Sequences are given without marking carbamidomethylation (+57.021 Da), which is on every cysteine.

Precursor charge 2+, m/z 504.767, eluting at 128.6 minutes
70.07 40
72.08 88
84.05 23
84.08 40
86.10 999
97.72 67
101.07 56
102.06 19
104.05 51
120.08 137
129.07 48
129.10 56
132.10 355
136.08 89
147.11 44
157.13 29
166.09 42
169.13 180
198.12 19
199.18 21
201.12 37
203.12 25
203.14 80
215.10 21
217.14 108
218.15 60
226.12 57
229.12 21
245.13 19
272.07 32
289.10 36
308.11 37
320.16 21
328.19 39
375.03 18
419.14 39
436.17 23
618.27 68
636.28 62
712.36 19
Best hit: QCFLSLGAL
Probability: 0.98
Molecular formula: C45H73N11O13S
Monoisotopic mass: 1007.5110 Da
Cleavages seen: 5 of 8
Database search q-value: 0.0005
Protein match: Vitellogenin (NEMVEDRAFT_v1g205229, A7S177)
Organism: Nematostella vectensis
Specificity: one end was not made by the enzyme
Explained peaks: 84.05 immonium Q-NH3, 86.10 immonium L/I, 101.07 a1, 120.08 immonium F, 129.07 int GA, 132.10 y1, 201.12 int LS, 203.14 y2, 272.07 b2-NH3, 289.10 b2, 308.11 int CF, 419.14 b3-NH3, 436.17 b3, 618.27 b5-H2O, 636.28 b5

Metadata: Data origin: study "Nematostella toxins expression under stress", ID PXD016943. Sample species: Nematostella vectensis. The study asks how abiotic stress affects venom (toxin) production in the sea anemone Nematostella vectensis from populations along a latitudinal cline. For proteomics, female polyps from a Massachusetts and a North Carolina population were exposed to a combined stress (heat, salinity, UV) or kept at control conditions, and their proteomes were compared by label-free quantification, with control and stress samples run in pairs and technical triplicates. Protease: trypsin. The fragmentation method was HCD, and the measurements were made on Q Exactive.